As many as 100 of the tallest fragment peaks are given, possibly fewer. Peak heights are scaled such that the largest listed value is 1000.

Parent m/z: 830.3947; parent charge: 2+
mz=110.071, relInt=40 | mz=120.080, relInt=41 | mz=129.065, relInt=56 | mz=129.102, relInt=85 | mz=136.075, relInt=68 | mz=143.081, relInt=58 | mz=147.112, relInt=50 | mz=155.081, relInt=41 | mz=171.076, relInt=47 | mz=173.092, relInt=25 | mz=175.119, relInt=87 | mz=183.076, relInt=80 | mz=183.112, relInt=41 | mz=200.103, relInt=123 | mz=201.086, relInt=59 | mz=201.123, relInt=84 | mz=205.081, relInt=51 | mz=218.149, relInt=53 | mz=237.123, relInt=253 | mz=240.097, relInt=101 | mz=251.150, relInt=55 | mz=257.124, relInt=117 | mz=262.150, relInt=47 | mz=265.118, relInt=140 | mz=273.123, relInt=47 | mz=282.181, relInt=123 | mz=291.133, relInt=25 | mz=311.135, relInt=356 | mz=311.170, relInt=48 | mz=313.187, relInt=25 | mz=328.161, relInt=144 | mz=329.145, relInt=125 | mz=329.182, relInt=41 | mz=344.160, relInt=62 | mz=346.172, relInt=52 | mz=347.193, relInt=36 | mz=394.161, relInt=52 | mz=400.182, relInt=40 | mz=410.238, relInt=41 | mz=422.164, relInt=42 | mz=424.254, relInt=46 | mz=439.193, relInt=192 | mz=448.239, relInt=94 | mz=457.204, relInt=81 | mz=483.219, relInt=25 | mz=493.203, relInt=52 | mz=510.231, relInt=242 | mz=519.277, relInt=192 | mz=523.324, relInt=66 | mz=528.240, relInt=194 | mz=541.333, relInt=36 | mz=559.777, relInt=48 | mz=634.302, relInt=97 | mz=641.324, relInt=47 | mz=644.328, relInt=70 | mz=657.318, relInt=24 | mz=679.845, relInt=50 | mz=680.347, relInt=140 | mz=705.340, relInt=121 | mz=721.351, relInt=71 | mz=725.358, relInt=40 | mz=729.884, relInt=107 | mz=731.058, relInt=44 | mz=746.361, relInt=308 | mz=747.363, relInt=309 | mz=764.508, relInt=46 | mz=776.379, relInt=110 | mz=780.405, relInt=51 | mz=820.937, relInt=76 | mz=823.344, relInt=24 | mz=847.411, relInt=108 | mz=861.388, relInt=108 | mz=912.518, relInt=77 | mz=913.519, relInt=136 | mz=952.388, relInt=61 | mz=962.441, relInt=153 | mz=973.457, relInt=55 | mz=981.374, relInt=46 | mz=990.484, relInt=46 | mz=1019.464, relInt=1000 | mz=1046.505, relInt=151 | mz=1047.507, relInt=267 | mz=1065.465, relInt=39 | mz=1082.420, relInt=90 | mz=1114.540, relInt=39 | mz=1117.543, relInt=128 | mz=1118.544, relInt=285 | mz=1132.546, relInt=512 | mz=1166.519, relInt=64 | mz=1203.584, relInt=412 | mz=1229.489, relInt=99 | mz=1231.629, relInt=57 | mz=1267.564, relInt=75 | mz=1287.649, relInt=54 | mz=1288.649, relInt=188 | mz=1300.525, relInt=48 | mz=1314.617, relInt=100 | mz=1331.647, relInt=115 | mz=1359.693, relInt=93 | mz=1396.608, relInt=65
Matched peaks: 147.112 (y1), 218.149 (y2), 347.193 (y3), 448.239 (y4), 519.277 (y5), 634.302 (y6), 705.340 (y7), 776.379 (y8), 847.411 (y9), 962.441 (y10), 1019.464 (y11), 510.231 (y11++), 1132.546 (y12), 1203.584 (y13), 1331.647 (y14), 201.086 (b2), 329.145 (b3), 457.204 (b4), 528.240 (b5), 641.324 (b6), 129.102 (y1-H2O), 201.123 (y2-NH3), 329.182 (y3-H2O), 1114.540 (y12-H2O), 1314.617 (y14-NH3), 657.318 (y14-H2O++), 721.351 (y15-H2O++), 183.076 (b2-H2O), 311.135 (b3-H2O), 439.193 (b4-H2O), 173.092 (a2), 143.081 (int(AA)), 200.103 (int(AQ)), 257.124 (int(QQ)), 313.187 (int(QAL)), 328.161 (int(AQQ))
Call: EAQQALGS[Formyl]AAADATEAK (confidence 90%)
Modifications: formylation on S8; Molecular formula: C67H110N20O29; Theoretical neutral mass: 1658.7748 Da; Matched intensity: 50%; Cleavages seen: 15 of 16; From protein: Laminin subunit gamma-1 (LAMC1, P11047); Measured neutral mass: 1658.775 Da; Order not fixed by the main ion series: E1-A2

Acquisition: The sample originates from Homo sapiens. Sample conditions: material: laser-microdissected glomeruli from FFPE kidney allograft biopsy. For digestion, trypsin was used. Acquisition instrument: Orbitrap Fusion Lumos.